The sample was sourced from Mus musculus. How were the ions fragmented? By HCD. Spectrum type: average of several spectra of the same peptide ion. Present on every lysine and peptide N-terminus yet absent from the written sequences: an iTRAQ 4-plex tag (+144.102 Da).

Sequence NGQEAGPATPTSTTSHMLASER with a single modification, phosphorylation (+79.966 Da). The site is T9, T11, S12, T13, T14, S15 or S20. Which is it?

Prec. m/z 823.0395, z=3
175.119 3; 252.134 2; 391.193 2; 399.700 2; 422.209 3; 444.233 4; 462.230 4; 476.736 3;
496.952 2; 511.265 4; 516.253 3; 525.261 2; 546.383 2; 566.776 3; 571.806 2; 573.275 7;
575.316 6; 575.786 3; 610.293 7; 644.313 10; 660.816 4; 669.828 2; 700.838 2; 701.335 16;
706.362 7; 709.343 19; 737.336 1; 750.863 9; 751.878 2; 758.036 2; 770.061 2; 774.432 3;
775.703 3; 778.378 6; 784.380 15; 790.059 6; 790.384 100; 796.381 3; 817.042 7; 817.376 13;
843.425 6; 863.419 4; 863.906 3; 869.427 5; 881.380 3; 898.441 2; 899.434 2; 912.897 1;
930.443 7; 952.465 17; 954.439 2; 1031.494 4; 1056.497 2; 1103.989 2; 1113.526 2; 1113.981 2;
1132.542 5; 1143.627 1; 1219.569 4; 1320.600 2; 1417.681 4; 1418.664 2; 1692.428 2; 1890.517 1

On the basis of y12²⁺ at 660.816, y13²⁺ at 709.343 and y13 at 1417.681, the site that fits is T9, not T11. Compatible with y11²⁺ at 610.293, y13²⁺ at 709.343 and y13 at 1417.681: T9. Not compatible: S12. Evidence: y11²⁺ at 610.293, y13²⁺ at 709.343 and y10 at 1132.542. Fits T9. Does not fit T13. The modification is placed on T9, which gives NGQEAGPAT[+79.9663]PTSTTSHMLASER.

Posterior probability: 0.99
Peak labels: 790.384 prec-H3PO4³⁺, 709.343 y13²⁺, 952.465 b9-H3PO4, 701.335 b6, 817.376 prec-NH3³⁺, 644.313 b5, 750.863 y14-H3PO4²⁺, 706.362 y6, 610.293 y11²⁺, 930.443 y8, 573.275 b4, 817.042 prec-H2O³⁺, 843.425 y7, 575.316 y5, 869.427 b8, 1132.542 y10, 462.230 y4, 1031.494 y9, 863.419 y17-H3PO4²⁺, 1417.681 y13, 660.816 y12²⁺, 1219.569 y11, 444.233 b3, 566.776 y10²⁺, 175.119 y1, 516.253 y9²⁺, 422.209 y7²⁺, 881.380 b16²⁺, 1418.664 y13 13C, 391.193 y3, 700.838 y13-NH3²⁺